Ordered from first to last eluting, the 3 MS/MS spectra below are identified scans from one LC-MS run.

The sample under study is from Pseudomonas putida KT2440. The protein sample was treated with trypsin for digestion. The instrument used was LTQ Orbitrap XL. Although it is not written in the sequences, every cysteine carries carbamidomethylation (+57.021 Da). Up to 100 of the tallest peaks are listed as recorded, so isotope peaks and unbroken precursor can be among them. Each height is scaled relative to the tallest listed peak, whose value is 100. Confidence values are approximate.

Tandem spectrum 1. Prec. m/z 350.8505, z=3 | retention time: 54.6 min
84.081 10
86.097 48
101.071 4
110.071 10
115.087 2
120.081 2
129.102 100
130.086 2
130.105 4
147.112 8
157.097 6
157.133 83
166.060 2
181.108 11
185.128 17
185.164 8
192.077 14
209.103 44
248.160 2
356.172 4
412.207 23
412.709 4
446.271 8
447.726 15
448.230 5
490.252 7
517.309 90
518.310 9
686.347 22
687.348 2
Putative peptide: GVAHFYQTK
Estimated probability: 99%
Not ruled out: -
Elemental formula: C49H71N13O13 | Explained intensity: 39% | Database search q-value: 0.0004
Peak annotations: 84.081 -> K-NH3 immonium, 101.071 -> Q immonium, 110.071 -> H immonium, 120.081 -> F immonium, 129.102 -> a_2, 130.086 -> y_1-NH3, 130.105 -> a_2 M+1, 147.112 -> y_1, 157.097 -> b_2, 248.160 -> y_2, 356.172 -> int. AHF, 412.207 -> y_6 2+, 412.709 -> y_6 2+ M+1, 447.726 -> y_7 2+, 448.230 -> y_7 2+ M+1, 686.347 -> y_5, 687.348 -> y_5 M+1

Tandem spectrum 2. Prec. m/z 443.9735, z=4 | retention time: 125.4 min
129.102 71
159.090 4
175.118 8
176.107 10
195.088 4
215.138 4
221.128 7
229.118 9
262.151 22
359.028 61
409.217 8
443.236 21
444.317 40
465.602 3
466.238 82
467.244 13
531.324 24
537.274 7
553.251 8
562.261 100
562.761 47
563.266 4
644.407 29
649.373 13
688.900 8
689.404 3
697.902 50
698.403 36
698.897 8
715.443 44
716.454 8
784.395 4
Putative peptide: HGAYLIEHSDLAGFSR
Estimated probability: 99%
Not ruled out: -
Elemental formula: C79H117N23O24 | Explained intensity: 42% | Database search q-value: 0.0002
Peak annotations: 175.118 -> y_1, 195.088 -> b_2, 229.118 -> int. DL, 262.151 -> y_2, 409.217 -> y_3, 466.238 -> y_4, 467.244 -> y_4 M+1, 537.274 -> y_5, 553.251 -> b_10-H2O 2+, 562.261 -> b_10 2+, 562.761 -> b_10 2+ M+1, 563.266 -> b_10 2+ M+2, 784.395 -> b_7

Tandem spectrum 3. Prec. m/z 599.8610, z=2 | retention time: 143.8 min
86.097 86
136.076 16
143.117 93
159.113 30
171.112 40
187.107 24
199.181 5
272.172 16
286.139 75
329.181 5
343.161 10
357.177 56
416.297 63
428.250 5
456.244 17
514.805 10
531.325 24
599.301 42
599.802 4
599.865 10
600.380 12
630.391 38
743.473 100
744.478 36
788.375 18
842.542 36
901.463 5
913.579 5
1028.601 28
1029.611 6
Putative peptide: GIDAVLVDIRK
Estimated probability: 99%
Not ruled out: -
Elemental formula: C53H95N15O16 | Explained intensity: 79% | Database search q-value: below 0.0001
Peak annotations: 86.097 -> L/I immonium, 143.117 -> a_2, 171.112 -> b_2, 286.139 -> b_3, 329.181 -> a_4, 357.177 -> b_4, 416.297 -> y_3, 428.250 -> a_5, 456.244 -> b_5, 514.805 -> y_9 2+, 531.325 -> y_4, 630.391 -> y_5, 743.473 -> y_6, 744.478 -> y_6 M+1, 842.542 -> y_7, 913.579 -> y_8, 1028.601 -> y_9, 1029.611 -> y_9 M+1